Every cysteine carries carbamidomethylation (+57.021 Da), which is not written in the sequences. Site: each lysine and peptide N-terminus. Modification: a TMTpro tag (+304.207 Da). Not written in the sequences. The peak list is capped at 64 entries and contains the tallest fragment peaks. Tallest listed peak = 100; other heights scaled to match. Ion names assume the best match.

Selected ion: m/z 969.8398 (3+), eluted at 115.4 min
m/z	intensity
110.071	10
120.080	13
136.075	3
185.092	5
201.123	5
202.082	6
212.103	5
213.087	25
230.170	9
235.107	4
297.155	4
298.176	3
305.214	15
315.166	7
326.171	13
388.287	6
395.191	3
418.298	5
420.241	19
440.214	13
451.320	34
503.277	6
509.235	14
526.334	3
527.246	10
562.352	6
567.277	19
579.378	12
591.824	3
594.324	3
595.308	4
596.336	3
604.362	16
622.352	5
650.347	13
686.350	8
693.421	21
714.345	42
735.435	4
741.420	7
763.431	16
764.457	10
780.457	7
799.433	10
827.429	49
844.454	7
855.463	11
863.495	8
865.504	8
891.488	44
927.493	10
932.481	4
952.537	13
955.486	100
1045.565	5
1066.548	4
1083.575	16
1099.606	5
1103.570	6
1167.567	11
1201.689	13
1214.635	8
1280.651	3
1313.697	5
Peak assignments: y1 +K 451.32 | y2 +Q 579.38 | y3 +N 693.42 | y4 +A 764.46 | y5 +T 865.50 | y6 +S 952.54 | y7 +F 1099.61 | y8 +D 1214.64 | y9 +V 1313.70 | b1 +D 420.24 | b2 +M(+15.99) 567.28 | b3 +F 714.35 | b4 +L 827.43 | b5 +Q 955.49 | b7 +PD 1167.57 | b8 +L 1280.65 | y2-NH3 562.35 | b2-CH4SO 503.28 | b3-CH4SO 650.35 | b4-CH4SO 763.43 | b5-CH4SO 891.49 | b7-CH4SO 1103.57 | a3 686.35 | a4 799.43 | a5 927.49 | internal-PD-CO 185.09 | internal-SL 201.12 | internal-NS 202.08 | internal-PD 213.09 | internal-FS 235.11 | internal-LNS-H2O 297.16 | internal-LNS 315.17 | internal-PDL 326.17 | internal-PDLN 440.21 | internal-PDLNS 527.25 | F immonium 120.08 | tag ion 305.21
Ranked matches:
- DM(+15.99)FLQPDLNSLVDFSTANQK, confident
Chemical formula: C116[13C]14H205N27[15N]4O41S | Precursor mass error: -0.2 ppm

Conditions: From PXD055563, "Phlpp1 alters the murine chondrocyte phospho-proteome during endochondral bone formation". Taxonomy: Mus musculus. Experimental condition: material: chondrocytes; extract: total protein (unenriched); fraction: 07. Digest: trypsin. The spectra were recorded on Orbitrap Fusion Lumos.